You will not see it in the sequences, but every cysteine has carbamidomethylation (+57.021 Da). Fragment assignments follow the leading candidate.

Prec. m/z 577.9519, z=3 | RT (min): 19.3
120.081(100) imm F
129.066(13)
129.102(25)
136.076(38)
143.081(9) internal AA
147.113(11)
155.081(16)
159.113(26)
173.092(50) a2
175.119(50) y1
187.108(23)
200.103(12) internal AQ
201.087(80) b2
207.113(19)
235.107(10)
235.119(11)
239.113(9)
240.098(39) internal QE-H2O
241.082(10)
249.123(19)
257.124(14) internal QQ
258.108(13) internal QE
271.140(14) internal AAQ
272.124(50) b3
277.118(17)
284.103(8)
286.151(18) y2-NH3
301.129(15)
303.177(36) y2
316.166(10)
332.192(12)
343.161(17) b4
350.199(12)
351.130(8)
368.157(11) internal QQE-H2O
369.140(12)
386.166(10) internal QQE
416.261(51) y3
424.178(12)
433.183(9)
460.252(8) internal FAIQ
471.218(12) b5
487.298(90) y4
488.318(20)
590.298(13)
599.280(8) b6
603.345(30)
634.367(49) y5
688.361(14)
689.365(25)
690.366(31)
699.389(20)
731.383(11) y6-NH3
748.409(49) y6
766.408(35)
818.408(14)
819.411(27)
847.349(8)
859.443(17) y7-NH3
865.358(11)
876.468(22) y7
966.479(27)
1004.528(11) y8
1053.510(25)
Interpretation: AEAAQQEQQNFAIQR (very high)
Modifications: none | Elemental formula: C72H114N24O26 | Matched intensity: 57% | Bonds covered: 13 of 14 | Taxon: Aliivibrio salmonicida | Stretches of unproven order: A1-E2
Probably co-isolated: YHPHGDSAVYDTIVR/3 at m/z 577.28, with b2 301.129, y4 488.318, y5 603.345, y6 766.408, b8 865.358

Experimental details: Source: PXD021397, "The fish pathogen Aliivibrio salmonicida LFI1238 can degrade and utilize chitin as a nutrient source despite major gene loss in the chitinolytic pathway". Organism of origin: Aliivibrio salmonicida LFI1238. The sample: strain: LFI1238; medium: minimal medium with 1% beta-chitin as sole carbon source; time: mid-exponential phase. Peptides were generated by digestion with trypsin. The instrument was Q Exactive, and the fragmentation method was HCD.